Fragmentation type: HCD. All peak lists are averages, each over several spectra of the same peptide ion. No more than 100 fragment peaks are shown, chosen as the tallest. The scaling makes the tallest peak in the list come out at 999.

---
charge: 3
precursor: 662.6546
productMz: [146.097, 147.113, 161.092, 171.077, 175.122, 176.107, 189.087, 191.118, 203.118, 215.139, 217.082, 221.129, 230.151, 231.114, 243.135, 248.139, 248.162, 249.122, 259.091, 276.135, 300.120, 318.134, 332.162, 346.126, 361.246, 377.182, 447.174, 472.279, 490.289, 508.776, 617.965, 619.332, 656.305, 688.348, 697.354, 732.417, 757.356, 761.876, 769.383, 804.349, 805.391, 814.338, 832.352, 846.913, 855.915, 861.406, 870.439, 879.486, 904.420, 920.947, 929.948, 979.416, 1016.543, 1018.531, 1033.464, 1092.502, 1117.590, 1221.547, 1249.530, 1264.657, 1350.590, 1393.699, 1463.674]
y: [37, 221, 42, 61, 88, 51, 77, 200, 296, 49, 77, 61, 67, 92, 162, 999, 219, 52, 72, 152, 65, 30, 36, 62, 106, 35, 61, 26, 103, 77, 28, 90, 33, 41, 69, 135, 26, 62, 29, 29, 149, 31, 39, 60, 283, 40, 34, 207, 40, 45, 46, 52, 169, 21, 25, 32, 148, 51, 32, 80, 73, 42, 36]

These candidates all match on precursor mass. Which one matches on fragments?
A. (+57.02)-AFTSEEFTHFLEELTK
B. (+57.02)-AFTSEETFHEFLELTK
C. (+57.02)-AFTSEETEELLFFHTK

Candidate A. Ion matches (b and y): 18 for A, 15 for B and 10 for C.

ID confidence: 99%
Peak assignments:
- y1, 147.113
- internal-TS-CO, 161.092
- internal-TS-H2O, 171.077
- internal-TS, 189.087
- internal-LT, 215.139
- internal-SE, 217.082
- internal-FT-CO, 221.129
- y2-H2O, 230.151
- internal-FT-H2O, 231.114
- internal-LE, 243.135
- a2, 248.139
- y2, 248.162
- internal-FT, 249.122
- internal-EE, 259.091
- b2, 276.135
- internal-TSE-H2O, 300.120
- internal-TSE, 318.134
- internal-SEE, 346.126
- y3, 361.246
- b3, 377.182
- internal-TSEE, 447.174
- y4-H2O, 472.279
- y4, 490.289
- y8 2+, 508.776
- y5, 619.332
- y11-H2O 2+, 688.348
- y11 2+, 697.354
- y6, 732.417
- y12 2+, 761.876
- b13-H2O 2+, 804.349
- y13 2+, 805.391
- y14-H2O 2+, 846.913
- y14 2+, 855.915
- y7, 879.486
- y8, 1016.543
- y9, 1117.590
- y10, 1264.657
- y11, 1393.699